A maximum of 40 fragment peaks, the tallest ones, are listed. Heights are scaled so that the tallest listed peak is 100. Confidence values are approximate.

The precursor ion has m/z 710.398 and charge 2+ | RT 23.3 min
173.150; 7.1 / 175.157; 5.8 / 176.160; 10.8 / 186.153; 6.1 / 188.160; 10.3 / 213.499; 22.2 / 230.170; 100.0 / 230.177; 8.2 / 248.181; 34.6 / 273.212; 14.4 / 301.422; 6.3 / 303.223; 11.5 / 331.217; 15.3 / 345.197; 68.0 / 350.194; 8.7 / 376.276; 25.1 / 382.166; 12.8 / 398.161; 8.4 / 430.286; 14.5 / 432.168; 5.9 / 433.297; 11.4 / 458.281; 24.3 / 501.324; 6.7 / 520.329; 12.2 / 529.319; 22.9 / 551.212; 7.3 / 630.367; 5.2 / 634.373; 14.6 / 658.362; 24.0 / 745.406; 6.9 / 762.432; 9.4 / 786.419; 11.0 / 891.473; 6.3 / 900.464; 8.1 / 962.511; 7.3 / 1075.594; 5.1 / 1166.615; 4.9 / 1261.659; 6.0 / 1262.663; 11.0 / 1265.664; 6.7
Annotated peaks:
376.276	y1 +K(tmt)
433.297	y2 +G
520.329	y3 +S
634.373	y4 +N
762.432	y5 +Q
891.473	y6 +E
962.511	y7 +A
1075.594	y8 +L
345.197	b1 +(tmt)-D
458.281	b2 +L
529.319	b3 +A
658.362	b4 +E
786.419	b5 +Q
900.464	b6 +N
745.406	y5-NH3
430.286	a2
501.324	a3
630.367	a4
230.170	intact tag
Peptide candidates:
* (tmt)-DLAEQNSGK(tmt) - 99%
Modifications: a TMT 6/10/11-plex tag on the N-terminus and a TMT 6/10/11-plex tag on K9; Chemical formula: C54[13C]8H104N14[15N]2O21; Bonds covered: 8 of 8; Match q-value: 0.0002; Protein: VWFA and cache domain-containing protein 1 (Cachd1, Q6PDJ1); Organism: Mus musculus; Precursor neutral mass: 1418.781 Da; Order taken from the database: none

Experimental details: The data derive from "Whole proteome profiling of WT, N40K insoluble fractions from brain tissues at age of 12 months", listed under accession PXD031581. Sample species: Mus musculus. Conditions of this sample: run type: fraction series; material: hippocampus; time: 12 months of age; extract: RIPA-insoluble fraction (8 M urea, 2% SDS); tmt mix: wild type and N40K transgenic; fraction: 30. The peptides result from digestion with trypsin. Instrument used: Q Exactive HF. Fragmentation used: HCD.